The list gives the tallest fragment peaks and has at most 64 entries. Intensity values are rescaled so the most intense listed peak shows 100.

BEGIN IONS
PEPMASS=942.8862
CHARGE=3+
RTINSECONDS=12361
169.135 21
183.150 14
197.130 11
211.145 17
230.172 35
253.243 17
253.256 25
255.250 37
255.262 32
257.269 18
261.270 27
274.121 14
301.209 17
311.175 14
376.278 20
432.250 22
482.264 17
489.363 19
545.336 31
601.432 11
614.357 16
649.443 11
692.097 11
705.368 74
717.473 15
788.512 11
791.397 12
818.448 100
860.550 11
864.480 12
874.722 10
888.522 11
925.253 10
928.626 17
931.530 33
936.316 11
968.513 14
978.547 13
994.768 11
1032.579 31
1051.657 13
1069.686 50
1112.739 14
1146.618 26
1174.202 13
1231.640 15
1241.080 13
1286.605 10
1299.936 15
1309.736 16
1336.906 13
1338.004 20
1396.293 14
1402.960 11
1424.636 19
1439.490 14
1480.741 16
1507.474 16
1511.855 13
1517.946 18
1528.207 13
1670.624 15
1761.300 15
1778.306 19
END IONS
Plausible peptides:
1. [+229.1629]-AMIC[+57.0215]IITNPVNSTLPLAAEVLK[+229.1629] (0.99)
Error: +7.2 ppm
Source protein: Malate dehydrogenase, mitochondrial (MGAL_10B038946, A0A8B6GBJ7)
Location: 28-49
Species: Mytilus galloprovincialis
Neutral mass: 2825.637 Da
Order taken from the database: P9-L14, P15-A17, E19-V20
Assigned peaks: y1 (376.278), y2 (489.363), y4 (717.473), y5 (788.512), y8 (1069.686), b1 (301.209), b2 (432.250), b3 (545.336), b4 (705.368), b5 (818.448), b6 (931.530), b7 (1032.579), b8 (1146.618), int(NPV) (311.175), int(PLAAE) (482.264), intact tag (230.172)

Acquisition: Sample origin: Mytilus galloprovincialis. Sample conditions: material: oocytes; multiplexed conditions: seawater control, DMSO 1.5 M, ethylene glycol 1.5 M, each cryoprotectant with flash freezing or monitored slow freezing; fraction: 8. Digestion protease: trypsin. Instrument: LTQ Orbitrap Elite.